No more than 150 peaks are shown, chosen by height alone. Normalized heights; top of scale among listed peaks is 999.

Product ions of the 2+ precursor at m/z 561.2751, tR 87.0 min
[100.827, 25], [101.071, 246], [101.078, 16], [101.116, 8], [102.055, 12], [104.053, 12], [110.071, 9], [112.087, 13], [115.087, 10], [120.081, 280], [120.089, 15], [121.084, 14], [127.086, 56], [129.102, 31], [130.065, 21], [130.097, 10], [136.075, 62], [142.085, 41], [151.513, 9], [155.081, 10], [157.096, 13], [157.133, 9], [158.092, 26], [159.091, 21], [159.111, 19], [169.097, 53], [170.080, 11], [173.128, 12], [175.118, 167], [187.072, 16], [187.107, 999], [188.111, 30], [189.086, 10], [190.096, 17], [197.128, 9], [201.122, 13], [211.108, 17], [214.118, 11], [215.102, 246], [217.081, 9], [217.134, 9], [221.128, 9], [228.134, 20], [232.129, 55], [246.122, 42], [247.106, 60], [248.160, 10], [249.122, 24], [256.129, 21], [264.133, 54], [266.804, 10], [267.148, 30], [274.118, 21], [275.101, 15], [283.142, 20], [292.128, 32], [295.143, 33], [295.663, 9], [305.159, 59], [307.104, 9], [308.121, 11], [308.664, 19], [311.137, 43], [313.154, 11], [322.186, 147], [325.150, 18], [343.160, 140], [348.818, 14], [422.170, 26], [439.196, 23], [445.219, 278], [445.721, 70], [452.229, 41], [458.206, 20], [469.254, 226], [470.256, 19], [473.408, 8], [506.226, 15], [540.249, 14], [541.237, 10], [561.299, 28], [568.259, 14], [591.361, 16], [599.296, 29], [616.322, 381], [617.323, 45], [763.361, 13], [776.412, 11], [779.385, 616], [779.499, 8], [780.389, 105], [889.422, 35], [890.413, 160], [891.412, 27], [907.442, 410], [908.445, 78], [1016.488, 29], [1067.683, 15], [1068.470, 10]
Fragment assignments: 101.071: immonium Q, 112.087: immonium R-NH3, 120.081: immonium F, 121.084: immonium F isotope, 136.075: immonium Y, 158.092: y1-NH3, 175.118: y1, 187.107: a2, 188.111: a2 isotope, 215.102: b2, 228.134: int(VQ), 264.133: int(QY-CO), 267.148: int(FF-CO), 283.142: int(YF-CO), 292.128: int(QY), 295.143: int(FF), 305.159: y2-NH3, 308.664: y4^2, 311.137: int(YF), 322.186: y2, 325.150: b3-H2O, 343.160: b3, 439.196: int(QYF), 452.229: y3-NH3, 458.206: int(YFF), 469.254: y3, 470.256: y3 isotope, 506.226: b4, 599.296: y4-NH3, 616.322: y4, 617.323: y4 isotope, 779.385: y5, 780.389: y5 isotope, 890.413: y6-NH3, 891.412: y6-NH3 isotope, 907.442: y6, 908.445: y6 isotope
Possible sequences:
  DVQYFFFR 0.99
Explained intensity: 77% | Backbone bonds with an ion: 6 of 7 | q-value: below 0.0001 | Order not fixed by the main ion series: D1-V2

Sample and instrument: The biological material was derived from Marchantia polymorpha. Sample details: run type: fraction series; material: thallus with rhizoids; pooled conditions: Tak-1, Tak-2, Mpfer-1, Mpmri-1; extract: strong cation exchange fractionation; fraction: SCX fraction 8. Digestion enzyme: trypsin. Spectra were recorded on Q Exactive Plus using HCD fragmentation.